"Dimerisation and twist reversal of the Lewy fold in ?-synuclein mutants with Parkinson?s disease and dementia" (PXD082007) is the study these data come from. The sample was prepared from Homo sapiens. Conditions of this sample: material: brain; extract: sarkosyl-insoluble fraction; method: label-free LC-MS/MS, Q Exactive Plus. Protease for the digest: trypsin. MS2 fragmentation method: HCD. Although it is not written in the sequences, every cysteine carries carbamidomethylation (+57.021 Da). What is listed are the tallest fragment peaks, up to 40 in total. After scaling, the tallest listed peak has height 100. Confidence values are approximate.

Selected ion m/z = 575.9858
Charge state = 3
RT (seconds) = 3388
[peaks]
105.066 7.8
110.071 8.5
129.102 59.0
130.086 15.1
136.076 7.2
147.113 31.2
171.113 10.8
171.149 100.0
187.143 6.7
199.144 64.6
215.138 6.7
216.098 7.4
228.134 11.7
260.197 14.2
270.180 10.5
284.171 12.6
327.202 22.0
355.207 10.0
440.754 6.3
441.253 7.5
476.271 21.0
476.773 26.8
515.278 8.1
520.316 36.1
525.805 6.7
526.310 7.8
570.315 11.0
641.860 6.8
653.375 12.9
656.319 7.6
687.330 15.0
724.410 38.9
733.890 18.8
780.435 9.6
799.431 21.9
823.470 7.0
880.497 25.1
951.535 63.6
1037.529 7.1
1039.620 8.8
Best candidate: KSLDQDPVVRAQEIK
Chance of being right: 0.90
Modified residues: none; Molecular formula: C74H128N22O25; Error: -3.8 ppm; Bond coverage: 5 of 14; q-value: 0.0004; Source protein: Heat shock protein 105 kDa (HSPH1, Q92598); Precursor neutral mass: 1724.936 Da
Peak identities: 129.10 = y1-H2O, 520.32 = y9++, 147.11 = y1, 799.43 = y14++, 733.89 = b13++, 130.09 = y1-NH3, 687.33 = b6, 260.20 = y2, 570.32 = parent-NH3+++, 1039.62 = y9, 641.86 = y11++
Another precursor seems to contribute: VVAGVANALAHK (2+, m/z 575.34): 199.14 = b2, 270.18 = b3, 284.17 = y2, 327.20 = b4, 355.21 = y3, 653.38 = y6, 724.41 = y7, 880.50 = y9, 951.54 = y10